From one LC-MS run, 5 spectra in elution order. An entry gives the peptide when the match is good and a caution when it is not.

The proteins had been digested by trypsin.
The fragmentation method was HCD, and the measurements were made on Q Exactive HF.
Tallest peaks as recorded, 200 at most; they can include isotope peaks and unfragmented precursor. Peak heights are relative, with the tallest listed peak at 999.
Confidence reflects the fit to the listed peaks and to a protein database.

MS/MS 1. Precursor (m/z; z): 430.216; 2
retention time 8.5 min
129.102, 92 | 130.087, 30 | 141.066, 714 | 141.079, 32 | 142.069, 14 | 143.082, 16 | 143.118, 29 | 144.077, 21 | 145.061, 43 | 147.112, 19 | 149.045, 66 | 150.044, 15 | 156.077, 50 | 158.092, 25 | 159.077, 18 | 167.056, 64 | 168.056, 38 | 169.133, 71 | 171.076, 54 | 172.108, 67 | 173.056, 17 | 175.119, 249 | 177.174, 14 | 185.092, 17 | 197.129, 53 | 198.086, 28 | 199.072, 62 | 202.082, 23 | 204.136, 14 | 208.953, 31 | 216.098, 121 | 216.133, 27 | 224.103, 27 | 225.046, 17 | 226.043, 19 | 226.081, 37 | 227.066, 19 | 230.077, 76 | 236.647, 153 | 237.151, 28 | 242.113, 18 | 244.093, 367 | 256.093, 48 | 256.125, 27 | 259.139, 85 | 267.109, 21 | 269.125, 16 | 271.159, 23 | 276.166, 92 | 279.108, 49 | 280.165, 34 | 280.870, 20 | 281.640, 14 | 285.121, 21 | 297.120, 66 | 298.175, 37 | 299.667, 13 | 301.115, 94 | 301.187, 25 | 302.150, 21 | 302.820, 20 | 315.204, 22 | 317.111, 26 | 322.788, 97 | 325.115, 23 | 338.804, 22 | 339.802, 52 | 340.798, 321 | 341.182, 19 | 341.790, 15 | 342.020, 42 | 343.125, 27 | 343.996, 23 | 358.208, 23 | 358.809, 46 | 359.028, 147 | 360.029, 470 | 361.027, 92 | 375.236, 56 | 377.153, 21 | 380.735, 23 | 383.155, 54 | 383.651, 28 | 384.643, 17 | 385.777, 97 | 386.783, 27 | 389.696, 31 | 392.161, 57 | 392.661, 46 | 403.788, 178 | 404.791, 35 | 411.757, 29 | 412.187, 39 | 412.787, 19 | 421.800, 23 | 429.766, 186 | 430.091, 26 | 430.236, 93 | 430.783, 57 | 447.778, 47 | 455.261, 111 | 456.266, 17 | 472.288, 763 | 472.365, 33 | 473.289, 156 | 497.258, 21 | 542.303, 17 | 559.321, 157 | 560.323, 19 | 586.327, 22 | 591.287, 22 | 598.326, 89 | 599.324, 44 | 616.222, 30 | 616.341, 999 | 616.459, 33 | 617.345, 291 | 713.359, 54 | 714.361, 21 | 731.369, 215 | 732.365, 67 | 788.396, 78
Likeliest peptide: (+57.02)-ADGSPVTR
Estimated confidence: 0.70
Matched peaks: 175.119 -> y(1) | 276.166 -> y(2) | 375.236 -> y(3) | 472.288 -> y(4) | 236.647 -> y(4)^2 | 559.321 -> y(5) | 280.165 -> y(5)^2 | 616.341 -> y(6) | 731.369 -> y(7) | 244.093 -> b(2) | 301.115 -> b(3) | 158.092 -> y(1)-NH3 | 259.139 -> y(2)-NH3 | 358.208 -> y(3)-NH3 | 455.261 -> y(4)-NH3 | 271.159 -> y(5)-H2O^2 | 598.326 -> y(6)-H2O | 299.667 -> y(6)-H2O^2 | 713.359 -> y(7)-H2O | 226.081 -> b(2)-H2O | 216.098 -> a(2) | 145.061 -> internal GS | 169.133 -> internal PV-CO | 173.056 -> internal DG | 185.092 -> internal SP | 197.129 -> internal PV | 224.103 -> internal GSP-H2O | 242.113 -> internal GSP | 298.175 -> internal PVT | 341.182 -> internal GSPV | 237.151 -> y(4)^2 M+1 | 456.266 -> y(4)-NH3 M+1 | 473.289 -> y(4) M+1 | 560.323 -> y(5) M+1 | 599.324 -> y(6)-H2O M+1 | 617.345 -> y(6) M+1 | 714.361 -> y(7)-H2O M+1

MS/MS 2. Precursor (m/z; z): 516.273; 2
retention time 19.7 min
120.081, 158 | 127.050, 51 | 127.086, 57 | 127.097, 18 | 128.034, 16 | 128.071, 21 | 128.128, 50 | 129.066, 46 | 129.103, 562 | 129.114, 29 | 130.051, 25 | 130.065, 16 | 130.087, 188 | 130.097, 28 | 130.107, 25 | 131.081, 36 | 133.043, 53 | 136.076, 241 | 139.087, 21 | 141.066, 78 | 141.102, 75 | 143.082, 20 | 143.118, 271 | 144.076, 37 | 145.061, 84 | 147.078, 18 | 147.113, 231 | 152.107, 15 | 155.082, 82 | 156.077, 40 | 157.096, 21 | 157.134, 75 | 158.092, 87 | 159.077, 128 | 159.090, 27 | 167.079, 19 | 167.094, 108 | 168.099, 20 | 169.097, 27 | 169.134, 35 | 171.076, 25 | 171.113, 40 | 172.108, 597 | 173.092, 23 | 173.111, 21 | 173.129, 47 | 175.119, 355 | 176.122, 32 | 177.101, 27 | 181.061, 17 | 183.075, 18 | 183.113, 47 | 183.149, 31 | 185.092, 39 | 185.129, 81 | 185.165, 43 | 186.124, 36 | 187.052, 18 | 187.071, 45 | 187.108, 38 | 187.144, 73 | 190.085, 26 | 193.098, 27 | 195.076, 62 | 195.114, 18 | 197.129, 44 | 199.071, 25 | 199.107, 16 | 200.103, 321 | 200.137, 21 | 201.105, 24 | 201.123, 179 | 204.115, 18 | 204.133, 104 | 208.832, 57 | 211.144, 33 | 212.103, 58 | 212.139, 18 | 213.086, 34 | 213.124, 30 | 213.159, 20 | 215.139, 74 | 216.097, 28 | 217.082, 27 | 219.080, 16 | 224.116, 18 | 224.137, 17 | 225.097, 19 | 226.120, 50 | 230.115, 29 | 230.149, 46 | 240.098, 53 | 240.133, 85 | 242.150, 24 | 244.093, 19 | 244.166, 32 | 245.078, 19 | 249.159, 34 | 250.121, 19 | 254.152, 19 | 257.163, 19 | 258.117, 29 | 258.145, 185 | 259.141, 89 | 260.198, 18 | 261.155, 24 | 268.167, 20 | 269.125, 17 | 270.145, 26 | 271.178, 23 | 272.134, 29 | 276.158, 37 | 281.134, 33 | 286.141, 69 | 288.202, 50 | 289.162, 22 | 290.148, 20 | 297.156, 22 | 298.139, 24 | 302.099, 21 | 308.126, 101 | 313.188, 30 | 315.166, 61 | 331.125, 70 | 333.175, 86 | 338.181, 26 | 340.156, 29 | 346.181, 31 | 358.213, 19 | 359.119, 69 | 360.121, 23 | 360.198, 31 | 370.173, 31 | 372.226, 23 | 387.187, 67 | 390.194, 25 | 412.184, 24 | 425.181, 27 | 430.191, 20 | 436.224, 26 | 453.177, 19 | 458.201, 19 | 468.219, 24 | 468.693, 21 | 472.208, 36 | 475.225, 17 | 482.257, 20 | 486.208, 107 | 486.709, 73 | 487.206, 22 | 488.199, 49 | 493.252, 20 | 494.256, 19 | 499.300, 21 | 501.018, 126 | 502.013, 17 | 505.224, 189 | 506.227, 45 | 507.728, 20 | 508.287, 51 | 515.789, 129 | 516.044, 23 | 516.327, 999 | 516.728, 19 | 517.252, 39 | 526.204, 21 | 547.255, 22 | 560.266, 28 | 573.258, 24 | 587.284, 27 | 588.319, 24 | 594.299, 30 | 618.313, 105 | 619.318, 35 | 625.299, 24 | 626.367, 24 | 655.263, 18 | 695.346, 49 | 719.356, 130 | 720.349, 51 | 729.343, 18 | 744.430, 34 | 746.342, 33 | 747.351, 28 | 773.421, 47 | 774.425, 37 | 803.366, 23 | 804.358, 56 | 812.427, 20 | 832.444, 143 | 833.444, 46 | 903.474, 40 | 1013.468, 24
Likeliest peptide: QALEEKE(+57.02)K
Estimated confidence: 0.20
Also possible: QALE(+57.02)EKEK (prob. 0.10); QALEE(+57.02)KEK (prob. 0.10); QALEGGLDTK (prob. 0.05)
Matched peaks (top candidate): 147.113 -> y(1) | 333.175 -> y(2) | 719.356 -> y(5) | 832.444 -> y(6) | 903.474 -> y(7) | 200.103 -> b(2) | 313.188 -> b(3) | 129.103 -> y(1)-H2O | 130.087 -> y(1)-NH3 | 315.166 -> y(2)-H2O | 183.075 -> b(2)-NH3 | 172.108 -> a(2) | 387.187 -> internal EEK | 173.111 -> a(2) M+1 | 201.105 -> b(2) M+1 | 833.444 -> y(6) M+1

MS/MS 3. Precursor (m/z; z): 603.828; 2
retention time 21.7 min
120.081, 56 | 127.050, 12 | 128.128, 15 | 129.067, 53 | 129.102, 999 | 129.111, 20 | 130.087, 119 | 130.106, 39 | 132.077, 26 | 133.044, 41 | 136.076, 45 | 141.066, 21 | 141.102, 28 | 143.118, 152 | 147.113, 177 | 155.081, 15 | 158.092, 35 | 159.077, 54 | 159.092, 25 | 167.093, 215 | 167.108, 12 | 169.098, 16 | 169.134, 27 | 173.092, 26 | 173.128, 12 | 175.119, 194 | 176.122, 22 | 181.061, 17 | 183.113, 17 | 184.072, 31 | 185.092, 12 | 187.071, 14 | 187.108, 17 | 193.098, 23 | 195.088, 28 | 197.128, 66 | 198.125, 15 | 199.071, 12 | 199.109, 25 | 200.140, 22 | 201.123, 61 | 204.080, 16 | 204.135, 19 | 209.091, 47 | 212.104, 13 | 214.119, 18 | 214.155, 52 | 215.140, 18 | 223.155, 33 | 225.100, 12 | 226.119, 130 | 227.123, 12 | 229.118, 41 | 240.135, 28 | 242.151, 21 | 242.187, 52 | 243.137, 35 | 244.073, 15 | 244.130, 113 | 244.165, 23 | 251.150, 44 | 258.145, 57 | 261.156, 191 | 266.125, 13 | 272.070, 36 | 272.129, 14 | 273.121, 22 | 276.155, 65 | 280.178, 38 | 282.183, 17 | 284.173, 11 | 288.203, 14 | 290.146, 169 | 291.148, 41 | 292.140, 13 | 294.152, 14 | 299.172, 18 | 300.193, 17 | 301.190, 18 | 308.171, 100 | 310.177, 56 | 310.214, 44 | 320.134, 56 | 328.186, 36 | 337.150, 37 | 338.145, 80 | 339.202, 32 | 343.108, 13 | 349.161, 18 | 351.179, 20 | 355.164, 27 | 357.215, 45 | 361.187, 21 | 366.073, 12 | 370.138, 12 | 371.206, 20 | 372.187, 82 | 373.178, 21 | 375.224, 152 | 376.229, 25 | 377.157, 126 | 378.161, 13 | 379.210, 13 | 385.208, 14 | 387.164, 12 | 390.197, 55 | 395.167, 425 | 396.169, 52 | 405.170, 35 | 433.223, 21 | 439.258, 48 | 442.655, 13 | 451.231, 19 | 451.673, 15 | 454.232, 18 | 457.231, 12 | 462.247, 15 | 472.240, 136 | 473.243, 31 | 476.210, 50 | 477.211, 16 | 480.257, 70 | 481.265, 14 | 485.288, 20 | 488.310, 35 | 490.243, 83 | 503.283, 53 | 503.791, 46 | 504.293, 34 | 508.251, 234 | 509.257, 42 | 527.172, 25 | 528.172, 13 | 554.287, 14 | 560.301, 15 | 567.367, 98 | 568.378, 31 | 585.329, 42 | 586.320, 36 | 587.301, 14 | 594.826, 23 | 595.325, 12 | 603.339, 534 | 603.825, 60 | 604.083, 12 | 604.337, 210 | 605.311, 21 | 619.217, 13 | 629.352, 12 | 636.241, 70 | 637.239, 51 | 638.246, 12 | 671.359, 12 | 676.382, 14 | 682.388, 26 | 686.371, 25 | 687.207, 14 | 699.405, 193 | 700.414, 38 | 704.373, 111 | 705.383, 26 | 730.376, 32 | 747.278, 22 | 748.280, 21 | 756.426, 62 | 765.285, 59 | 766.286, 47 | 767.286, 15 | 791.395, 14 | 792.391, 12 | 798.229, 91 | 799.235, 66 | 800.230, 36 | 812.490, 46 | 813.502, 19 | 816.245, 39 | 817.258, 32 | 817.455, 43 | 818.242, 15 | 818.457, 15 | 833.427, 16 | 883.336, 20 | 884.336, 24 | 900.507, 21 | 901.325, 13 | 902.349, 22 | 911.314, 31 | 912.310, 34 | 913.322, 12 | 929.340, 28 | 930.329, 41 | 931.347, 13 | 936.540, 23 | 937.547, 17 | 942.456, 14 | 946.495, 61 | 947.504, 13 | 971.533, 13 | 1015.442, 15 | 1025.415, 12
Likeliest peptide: EAH(+57.02)LPVIENK
Estimated confidence: 0.70
Matched peaks: 147.113 -> y(1) | 261.156 -> y(2) | 390.197 -> y(3) | 503.283 -> y(4) | 699.405 -> y(6) | 812.490 -> y(7) | 503.791 -> y(8)^2 | 395.167 -> b(3) | 508.251 -> b(4) | 704.373 -> b(6) | 817.455 -> b(7) | 946.495 -> b(8) | 129.102 -> y(1)-H2O | 130.087 -> y(1)-NH3 | 244.130 -> y(2)-NH3 | 372.187 -> y(3)-H2O | 585.329 -> y(5)-NH3 | 377.157 -> b(3)-H2O | 490.243 -> b(4)-H2O | 294.152 -> b(5)-H2O^2 | 173.092 -> a(2) | 480.257 -> a(4) | 676.382 -> a(6) | 594.826 -> precursor-H2O^2 | 603.825 -> precursor^2 | 310.214 -> internal LPV | 379.210 -> internal AH(+57.02)L | 439.258 -> internal PVIE | 504.293 -> internal H(+57.02)LPV | 130.106 -> y(1)-H2O M+1 | 378.161 -> b(3)-H2O M+1 | 396.169 -> b(3) M+1 | 509.257 -> b(4) M+1 | 595.325 -> precursor-H2O^2 M+1 | 700.414 -> y(6) M+1 | 705.383 -> b(6) M+1 | 818.457 -> b(7) M+1 | 947.504 -> b(8) M+1

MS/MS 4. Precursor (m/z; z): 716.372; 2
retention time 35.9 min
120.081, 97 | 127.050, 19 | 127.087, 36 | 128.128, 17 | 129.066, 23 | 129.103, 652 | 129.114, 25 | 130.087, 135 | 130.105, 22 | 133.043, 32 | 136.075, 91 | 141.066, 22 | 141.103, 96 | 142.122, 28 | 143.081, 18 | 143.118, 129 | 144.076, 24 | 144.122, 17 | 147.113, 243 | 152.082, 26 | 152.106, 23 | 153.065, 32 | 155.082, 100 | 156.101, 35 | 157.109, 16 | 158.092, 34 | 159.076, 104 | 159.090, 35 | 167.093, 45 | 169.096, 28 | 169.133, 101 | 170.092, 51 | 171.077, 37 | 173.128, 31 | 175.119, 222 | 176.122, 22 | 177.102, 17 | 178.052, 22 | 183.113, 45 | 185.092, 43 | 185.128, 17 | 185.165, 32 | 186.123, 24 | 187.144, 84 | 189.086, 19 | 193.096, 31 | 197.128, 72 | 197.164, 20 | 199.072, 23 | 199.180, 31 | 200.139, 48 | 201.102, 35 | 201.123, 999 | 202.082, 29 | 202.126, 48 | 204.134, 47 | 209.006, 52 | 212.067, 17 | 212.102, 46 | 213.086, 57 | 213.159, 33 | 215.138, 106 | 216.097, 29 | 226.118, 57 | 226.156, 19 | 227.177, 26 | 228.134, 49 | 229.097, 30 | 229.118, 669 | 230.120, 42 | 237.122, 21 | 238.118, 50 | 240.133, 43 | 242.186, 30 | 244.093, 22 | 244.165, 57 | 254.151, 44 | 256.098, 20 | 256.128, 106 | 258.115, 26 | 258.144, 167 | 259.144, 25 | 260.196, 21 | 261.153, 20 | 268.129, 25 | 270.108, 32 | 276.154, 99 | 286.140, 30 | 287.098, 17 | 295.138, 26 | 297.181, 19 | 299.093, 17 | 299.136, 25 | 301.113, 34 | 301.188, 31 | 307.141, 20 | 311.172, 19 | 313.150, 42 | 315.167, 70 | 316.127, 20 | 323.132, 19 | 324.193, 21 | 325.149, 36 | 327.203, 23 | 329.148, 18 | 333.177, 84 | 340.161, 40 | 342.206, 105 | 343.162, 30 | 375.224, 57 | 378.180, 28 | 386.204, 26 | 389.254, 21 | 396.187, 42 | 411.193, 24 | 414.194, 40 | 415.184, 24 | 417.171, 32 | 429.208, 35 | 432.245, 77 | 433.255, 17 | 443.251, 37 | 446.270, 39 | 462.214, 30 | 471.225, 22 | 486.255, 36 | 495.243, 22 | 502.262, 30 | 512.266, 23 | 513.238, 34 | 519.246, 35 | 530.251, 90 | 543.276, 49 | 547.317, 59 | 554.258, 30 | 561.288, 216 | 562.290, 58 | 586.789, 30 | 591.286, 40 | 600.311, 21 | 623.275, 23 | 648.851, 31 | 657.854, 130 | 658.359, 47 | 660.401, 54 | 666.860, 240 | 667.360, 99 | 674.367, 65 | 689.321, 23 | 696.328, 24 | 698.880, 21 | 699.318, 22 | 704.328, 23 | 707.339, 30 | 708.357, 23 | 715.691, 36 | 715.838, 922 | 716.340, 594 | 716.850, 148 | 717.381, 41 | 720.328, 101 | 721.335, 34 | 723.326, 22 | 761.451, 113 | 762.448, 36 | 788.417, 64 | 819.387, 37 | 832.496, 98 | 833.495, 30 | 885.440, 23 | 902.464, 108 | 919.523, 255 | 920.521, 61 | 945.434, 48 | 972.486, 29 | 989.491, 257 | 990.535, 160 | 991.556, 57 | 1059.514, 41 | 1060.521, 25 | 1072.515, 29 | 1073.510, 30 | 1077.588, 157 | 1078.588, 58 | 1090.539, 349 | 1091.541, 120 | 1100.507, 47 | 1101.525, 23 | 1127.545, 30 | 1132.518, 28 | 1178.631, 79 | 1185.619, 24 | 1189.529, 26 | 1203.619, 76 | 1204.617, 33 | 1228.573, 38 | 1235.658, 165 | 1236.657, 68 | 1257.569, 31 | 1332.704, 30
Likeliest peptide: DILTSNNIEVE(+57.02)K
Estimated confidence: 0.45
Also possible: DILTSNNIE(+57.02)VEK (prob. 0.25)
The doubt is over which residue is modified.
Matched peaks (top candidate): 147.113 -> y(1) | 333.177 -> y(2) | 432.245 -> y(3) | 561.288 -> y(4) | 674.367 -> y(5) | 788.417 -> y(6) | 902.464 -> y(7) | 989.491 -> y(8) | 495.243 -> y(8)^2 | 1090.539 -> y(9) | 1203.619 -> y(10) | 229.118 -> b(2) | 342.206 -> b(3) | 443.251 -> b(4) | 129.103 -> y(1)-H2O | 130.087 -> y(1)-NH3 | 315.167 -> y(2)-H2O | 543.276 -> y(4)-H2O | 885.440 -> y(7)-NH3 | 1073.510 -> y(9)-NH3 | 1185.619 -> y(10)-H2O | 324.193 -> b(3)-H2O | 512.266 -> b(5)-H2O | 201.123 -> a(2) | 316.127 -> internal SNN | 415.184 -> internal EVE(+57.02) | 417.171 -> internal TSNN | 429.208 -> internal SNNI | 130.105 -> y(1)-H2O M+1 | 202.126 -> a(2) M+1 | 230.120 -> b(2) M+1 | 562.290 -> y(4) M+1 | 1091.541 -> y(9) M+1 | 1204.617 -> y(10) M+1

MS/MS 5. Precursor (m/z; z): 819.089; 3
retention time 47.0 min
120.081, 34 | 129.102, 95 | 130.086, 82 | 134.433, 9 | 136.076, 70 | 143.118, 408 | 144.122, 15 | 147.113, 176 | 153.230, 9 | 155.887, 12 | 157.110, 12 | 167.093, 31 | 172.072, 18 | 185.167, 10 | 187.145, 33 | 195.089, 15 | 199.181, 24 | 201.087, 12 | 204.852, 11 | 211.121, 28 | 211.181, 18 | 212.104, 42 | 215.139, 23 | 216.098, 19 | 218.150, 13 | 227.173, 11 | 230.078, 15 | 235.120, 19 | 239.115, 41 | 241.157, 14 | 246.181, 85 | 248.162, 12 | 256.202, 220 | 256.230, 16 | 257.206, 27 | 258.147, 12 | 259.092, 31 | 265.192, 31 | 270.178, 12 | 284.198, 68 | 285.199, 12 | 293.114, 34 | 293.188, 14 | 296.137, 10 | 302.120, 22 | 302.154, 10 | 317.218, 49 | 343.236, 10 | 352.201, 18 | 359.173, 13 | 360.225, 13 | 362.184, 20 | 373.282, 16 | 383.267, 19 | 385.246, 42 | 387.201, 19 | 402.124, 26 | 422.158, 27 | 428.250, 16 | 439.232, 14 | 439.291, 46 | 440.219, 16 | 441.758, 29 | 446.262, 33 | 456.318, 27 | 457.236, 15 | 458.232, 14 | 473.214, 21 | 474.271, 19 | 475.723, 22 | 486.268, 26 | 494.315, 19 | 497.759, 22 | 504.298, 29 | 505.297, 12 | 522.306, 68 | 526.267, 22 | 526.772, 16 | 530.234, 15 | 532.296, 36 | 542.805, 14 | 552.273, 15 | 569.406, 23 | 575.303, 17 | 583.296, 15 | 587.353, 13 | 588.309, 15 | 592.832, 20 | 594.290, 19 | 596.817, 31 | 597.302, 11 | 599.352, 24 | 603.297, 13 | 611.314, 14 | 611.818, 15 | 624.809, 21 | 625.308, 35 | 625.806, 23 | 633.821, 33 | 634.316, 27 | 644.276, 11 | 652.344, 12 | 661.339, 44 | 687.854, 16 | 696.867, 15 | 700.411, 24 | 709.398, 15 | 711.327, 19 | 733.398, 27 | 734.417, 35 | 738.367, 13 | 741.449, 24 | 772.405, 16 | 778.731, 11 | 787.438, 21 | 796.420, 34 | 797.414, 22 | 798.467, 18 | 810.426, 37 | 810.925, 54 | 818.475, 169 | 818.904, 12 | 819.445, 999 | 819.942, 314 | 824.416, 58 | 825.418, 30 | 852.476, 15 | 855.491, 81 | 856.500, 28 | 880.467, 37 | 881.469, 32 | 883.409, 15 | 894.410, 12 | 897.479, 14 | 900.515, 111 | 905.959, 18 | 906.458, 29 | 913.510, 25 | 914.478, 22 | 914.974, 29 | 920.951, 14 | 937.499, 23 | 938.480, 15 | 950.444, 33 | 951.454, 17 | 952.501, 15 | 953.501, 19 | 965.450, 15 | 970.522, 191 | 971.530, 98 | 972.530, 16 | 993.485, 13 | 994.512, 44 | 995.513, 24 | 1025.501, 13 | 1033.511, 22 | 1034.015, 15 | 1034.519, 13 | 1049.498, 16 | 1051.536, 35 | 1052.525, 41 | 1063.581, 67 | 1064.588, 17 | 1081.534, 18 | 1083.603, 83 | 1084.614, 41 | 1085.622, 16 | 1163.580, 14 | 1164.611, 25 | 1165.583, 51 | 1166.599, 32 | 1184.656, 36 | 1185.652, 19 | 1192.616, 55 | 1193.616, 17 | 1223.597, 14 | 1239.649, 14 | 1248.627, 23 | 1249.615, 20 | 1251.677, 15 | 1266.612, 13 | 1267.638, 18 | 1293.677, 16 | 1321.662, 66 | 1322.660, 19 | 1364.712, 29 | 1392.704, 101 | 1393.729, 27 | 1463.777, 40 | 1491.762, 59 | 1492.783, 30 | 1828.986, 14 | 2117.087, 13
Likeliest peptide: VC(+57.02)VLLNHLNETVALTVTLESET
Estimated confidence: 0.30
Matched peaks: 1392.704 -> y(13) | 359.173 -> b(3) | 1063.581 -> b(9) | 532.296 -> b(9)^2 | 1192.616 -> b(10) | 596.817 -> b(10)^2 | 1293.677 -> b(11) | 696.867 -> b(12)^2 | 1463.777 -> b(13) | 588.309 -> b(10)-NH3^2 | 880.467 -> b(16)-NH3^2 | 1064.588 -> b(9) M+1 | 1193.616 -> b(10) M+1